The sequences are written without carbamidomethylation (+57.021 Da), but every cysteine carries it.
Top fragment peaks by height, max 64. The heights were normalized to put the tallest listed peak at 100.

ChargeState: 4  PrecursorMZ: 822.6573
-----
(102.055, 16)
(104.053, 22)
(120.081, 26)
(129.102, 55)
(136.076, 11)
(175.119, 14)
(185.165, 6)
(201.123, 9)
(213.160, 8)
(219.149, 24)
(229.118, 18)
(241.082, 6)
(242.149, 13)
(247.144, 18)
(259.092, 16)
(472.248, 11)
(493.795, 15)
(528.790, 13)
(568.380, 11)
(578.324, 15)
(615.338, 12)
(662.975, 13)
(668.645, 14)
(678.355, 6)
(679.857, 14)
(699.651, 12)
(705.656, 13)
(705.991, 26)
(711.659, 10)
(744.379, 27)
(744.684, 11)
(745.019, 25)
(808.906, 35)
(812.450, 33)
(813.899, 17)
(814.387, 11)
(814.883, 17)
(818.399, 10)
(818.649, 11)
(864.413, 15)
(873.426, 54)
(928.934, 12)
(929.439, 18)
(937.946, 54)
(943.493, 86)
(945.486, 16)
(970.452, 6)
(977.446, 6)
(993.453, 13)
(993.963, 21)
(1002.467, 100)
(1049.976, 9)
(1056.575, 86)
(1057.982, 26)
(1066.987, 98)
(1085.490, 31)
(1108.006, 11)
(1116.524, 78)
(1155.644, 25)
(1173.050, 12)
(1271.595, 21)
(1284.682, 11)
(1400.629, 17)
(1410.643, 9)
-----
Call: KVIQVDEMIVEEEEEEENERKNLQTAR (99%)
Molecular formula: C136H227N39O53S; Monoisotopic mass: 3286.5987 Da; Error: +0.4 ppm; Share of listed intensity explained: 75%; Bonds covered: 14 of 26; Protein match: Borealin (CDCA8, Q53HL2); Protein positions: 115-141; Protein's organism: Homo sapiens
Peak assignments:
-----
(102.055, 16) <imm(E)>
(104.053, 22) <imm(M)>
(120.081, 26) <none>
(129.102, 55) <none>
(136.076, 11) <none>
(175.119, 14) <y1>
(185.165, 6) <internal-VI-CO>
(201.123, 9) <internal-VE-CO>
(213.160, 8) <internal-VI>
(219.149, 24) <none>
(229.118, 18) <internal-VE>
(241.082, 6) <internal-EE-H2O>
(242.149, 13) <internal-IQ>
(247.144, 18) <none>
(259.092, 16) <internal-EE>
(472.248, 11) <b8++>
(493.795, 15) <y8++>
(528.790, 13) <b9++>
(568.380, 11) <b5>
(578.324, 15) <b10++>
(615.338, 12) <y10++>
(662.975, 13) <none>
(668.645, 14) <y16+++>
(678.355, 6) <none>
(679.857, 14) <y11++>
(699.651, 12) <none>
(705.656, 13) <none>
(705.991, 26) <none>
(711.659, 10) <y17+++>
(744.379, 27) <y12++>
(744.684, 11) <y18+++>
(745.019, 25) <y18+++ 13C>
(808.906, 35) <y13++>
(812.450, 33) <b7>
(813.899, 17) <none>
(814.387, 11) <none>
(814.883, 17) <none>
(818.399, 10) <prec-NH3++++>
(818.649, 11) <prec-NH3++++ 13C>
(864.413, 15) <y14-H2O++>
(873.426, 54) <y14++>
(928.934, 12) <y15-H2O++>
(929.439, 18) <y15-NH3++>
(937.946, 54) <y15++>
(943.493, 86) <b8>
(945.486, 16) <none>
(970.452, 6) <none>
(977.446, 6) <none>
(993.453, 13) <y16-H2O++>
(993.963, 21) <y16-H2O++ 13C>
(1002.467, 100) <y16++>
(1049.976, 9) <none>
(1056.575, 86) <b9>
(1057.982, 26) <y17-H2O++>
(1066.987, 98) <y17++>
(1085.490, 31) <none>
(1108.006, 11) <y18-NH3++>
(1116.524, 78) <y18++>
(1155.644, 25) <b10>
(1173.050, 12) <none>
(1271.595, 21) <none>
(1284.682, 11) <b11>
(1400.629, 17) <none>
(1410.643, 9) <none>
-----

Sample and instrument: The sample was sourced from Homo sapiens. Experimental condition: strain: K562; material: nuclear fraction; extract: total protein; method: nanoLC-MS/MS Q Exactive Plus, data-dependent. The enzyme used for digestion was trypsin. The fragments were produced by HCD.